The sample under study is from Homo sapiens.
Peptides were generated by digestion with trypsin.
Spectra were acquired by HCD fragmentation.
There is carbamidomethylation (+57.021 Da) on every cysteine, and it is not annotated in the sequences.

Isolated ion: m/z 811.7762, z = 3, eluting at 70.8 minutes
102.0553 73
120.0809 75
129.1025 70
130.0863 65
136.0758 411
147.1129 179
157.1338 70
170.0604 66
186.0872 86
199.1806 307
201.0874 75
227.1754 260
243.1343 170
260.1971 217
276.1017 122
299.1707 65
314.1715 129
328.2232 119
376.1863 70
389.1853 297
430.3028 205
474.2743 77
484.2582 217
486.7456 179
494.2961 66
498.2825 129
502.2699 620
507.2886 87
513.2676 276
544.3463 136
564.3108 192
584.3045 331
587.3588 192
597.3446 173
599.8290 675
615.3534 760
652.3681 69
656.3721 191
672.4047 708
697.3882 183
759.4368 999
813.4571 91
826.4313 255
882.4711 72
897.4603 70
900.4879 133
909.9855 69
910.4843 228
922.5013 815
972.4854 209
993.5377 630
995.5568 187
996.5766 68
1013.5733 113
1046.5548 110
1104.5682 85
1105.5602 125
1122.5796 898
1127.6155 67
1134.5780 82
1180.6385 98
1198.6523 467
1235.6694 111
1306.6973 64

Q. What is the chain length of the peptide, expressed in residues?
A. It has 23 residues.

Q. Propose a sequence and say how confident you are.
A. (carb)-IITMLPTSINAIEAYSGANGILK (prob. 0.99)

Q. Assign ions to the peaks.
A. 147.1129 [y1], 260.1971 [y2], 430.3028 [y4], 544.3463 [y5], 672.4047 [y7], 759.4368 [y8], 922.5013 [y9], 993.5377 [y10], 1122.5796 [y11], 1235.6694 [y12], 1306.6973 [y13], 909.9855 [y18++], 502.2699 [b4], 615.3534 [b5], 813.4571 [b7], 900.4879 [b8], 1013.5733 [b9], 1127.6155 [b10], 1198.6523 [b11], 130.0863 [y1-NH3], 1104.5682 [y11-H2O], 1105.5602 [y11-NH3], 484.2582 [b4-H2O], 597.3446 [b5-H2O], 882.4711 [b8-H2O], 995.5568 [b9-H2O], 1180.6385 [b11-H2O], 129.1025 [a1], 474.2743 [a4], 587.3588 [a5], 186.0872 [internal NA], 199.1806 [internal IL-CO], 201.0874 [internal EA], 227.1754 [internal IL], 243.1343 [internal IE], 299.1707 [internal INA], 314.1715 [internal AIE], 513.2676 [internal PTSIN], 584.3045 [internal PTSINA], 102.0553 [E immonium], 136.0758 [Y immonium]

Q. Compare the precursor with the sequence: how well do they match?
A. Using the theoretical m/z of 811.7734, one obtains an error of +3.4 ppm.